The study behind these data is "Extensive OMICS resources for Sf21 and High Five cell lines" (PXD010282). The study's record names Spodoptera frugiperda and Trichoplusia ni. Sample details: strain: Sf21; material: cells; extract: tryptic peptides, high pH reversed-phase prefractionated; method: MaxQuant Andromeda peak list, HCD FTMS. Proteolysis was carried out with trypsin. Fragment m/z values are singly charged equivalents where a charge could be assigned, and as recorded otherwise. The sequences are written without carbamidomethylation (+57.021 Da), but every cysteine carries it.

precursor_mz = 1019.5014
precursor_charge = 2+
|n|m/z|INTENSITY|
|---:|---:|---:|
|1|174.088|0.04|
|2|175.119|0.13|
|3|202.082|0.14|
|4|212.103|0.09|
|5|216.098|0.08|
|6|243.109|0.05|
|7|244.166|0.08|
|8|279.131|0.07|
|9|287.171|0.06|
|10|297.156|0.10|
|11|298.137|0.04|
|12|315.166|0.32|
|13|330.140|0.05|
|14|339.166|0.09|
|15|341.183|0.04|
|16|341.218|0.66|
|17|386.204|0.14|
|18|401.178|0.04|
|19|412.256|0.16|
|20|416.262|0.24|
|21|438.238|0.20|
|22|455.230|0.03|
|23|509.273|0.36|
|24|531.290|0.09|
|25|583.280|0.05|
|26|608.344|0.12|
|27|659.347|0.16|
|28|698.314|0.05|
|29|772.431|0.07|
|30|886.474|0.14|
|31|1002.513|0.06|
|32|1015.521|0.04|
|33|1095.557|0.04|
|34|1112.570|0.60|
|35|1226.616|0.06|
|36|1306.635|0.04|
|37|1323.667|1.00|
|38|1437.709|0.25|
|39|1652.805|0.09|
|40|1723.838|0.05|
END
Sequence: NSLASQNPNPENIQDQIR
Estimated probability: 99%
Mods: none
Formula: C83H136N28O32
Mass error: +0.3 ppm
Explained intensity: 69%
Bonds covered: 14 of 17
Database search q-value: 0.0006
Precursor neutral mass: 2036.988 Da
Assignments: a2+ 174.088 | y1+ 175.119 | b2+ 202.082 | internal NP 212.103 | internal SQ 216.098 | internal QN 243.109 | a3+ 287.171 | b3-H2O+ 297.156 | b3-NH3+ 298.137 | b3+ 315.166 | internal SQN 330.140 | b4+ 386.204 | internal ASQN 401.178 | y3+ 416.262 | b5-H2O+ 455.230 | y4+ 531.290 | b6-H2O+ 583.280 | y5+ 659.347 | b7-NH3+ 698.314 | y6+ 772.431 | y7+ 886.474 | y8+ 1015.521 | y9+ 1112.570 | y10+ 1226.616 | y11-NH3+ 1306.635 | y11+ 1323.667 | y12+ 1437.709 | y14+ 1652.805 | y15+ 1723.838